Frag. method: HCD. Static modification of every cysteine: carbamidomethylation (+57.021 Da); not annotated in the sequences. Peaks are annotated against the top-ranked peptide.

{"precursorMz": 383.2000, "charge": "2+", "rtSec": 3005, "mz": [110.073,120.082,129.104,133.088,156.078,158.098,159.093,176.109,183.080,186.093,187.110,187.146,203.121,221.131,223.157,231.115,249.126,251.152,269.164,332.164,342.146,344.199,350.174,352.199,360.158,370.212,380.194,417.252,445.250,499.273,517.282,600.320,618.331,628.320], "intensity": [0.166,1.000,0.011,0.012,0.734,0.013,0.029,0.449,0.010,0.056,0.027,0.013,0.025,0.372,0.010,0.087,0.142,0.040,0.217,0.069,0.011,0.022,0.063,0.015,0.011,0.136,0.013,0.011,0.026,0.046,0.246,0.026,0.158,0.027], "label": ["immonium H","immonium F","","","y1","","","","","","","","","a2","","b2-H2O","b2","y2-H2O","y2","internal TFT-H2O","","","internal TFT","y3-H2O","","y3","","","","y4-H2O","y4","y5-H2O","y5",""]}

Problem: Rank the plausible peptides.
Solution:
  FTFTLH (confidence 99%)

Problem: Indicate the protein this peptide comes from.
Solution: Pregnancy-specific beta-1-glycoprotein 1 (PSG1, P11464), residues 138 to 143 (shared; other genes: 1).